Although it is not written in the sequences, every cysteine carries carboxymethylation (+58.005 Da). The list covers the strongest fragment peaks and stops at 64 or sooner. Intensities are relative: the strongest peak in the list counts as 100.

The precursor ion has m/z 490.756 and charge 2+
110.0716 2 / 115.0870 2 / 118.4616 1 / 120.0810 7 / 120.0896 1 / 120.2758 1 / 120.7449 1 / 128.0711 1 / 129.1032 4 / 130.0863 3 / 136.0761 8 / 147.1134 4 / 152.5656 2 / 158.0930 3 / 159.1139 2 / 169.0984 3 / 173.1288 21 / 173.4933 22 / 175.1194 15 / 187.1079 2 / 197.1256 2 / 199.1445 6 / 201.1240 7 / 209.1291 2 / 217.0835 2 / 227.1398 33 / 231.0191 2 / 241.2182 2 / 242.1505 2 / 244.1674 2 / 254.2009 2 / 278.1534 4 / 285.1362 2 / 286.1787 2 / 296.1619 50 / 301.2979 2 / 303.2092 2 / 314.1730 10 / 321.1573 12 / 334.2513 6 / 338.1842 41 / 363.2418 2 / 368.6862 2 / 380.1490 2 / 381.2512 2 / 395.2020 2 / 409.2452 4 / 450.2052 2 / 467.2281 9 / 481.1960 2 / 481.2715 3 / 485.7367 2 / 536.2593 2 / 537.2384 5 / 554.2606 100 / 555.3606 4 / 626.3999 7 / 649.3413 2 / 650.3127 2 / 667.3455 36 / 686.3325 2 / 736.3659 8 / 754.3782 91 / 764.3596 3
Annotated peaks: 128.0711 b1+, 136.0761 Imm-Y, 158.0930 y1-NH3+, 159.1139 int VS-CO, 169.0984 int VS-H2O, 173.1288 int SL-CO, 175.1194 y1+, 187.1079 int VS, 199.1445 a2+, 201.1240 int SL, 209.1291 b2-H2O+, 217.0835 int SE, 227.1398 b2+, 286.1787 a3+, 296.1619 b3-H2O+, 314.1730 b3+, 321.1573 y2-NH3+, 338.1842 y2+, 368.6862 y6-H2O++, 380.1490 int SEY, 409.2452 b4-H2O+, 450.2052 y3-NH3+, 467.2281 y3+, 537.2384 y4-NH3+, 554.2606 y4+, 650.3127 y5-NH3+, 667.3455 y5+, 736.3659 y6-H2O+, 754.3782 y6+
Plausible peptides:
#1 (fo)-VVSLSEYR (prob. 0.90)
Molecular formula: C43H69N11O15
Intensity explained: 82%
Bonds covered: 7 of 7
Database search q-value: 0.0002
Protein: Nucleolar protein 56 (NOP56, O00567)
Position in protein: 271-278
Species: Homo sapiens
Measured neutral mass: 979.497 Da
Order taken from the database: none

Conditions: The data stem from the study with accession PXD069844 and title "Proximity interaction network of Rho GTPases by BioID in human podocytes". The sample analysed here came from Homo sapiens. Proteins were subjected to digestion with trypsin. For these measurements the instrument was Orbitrap Fusion.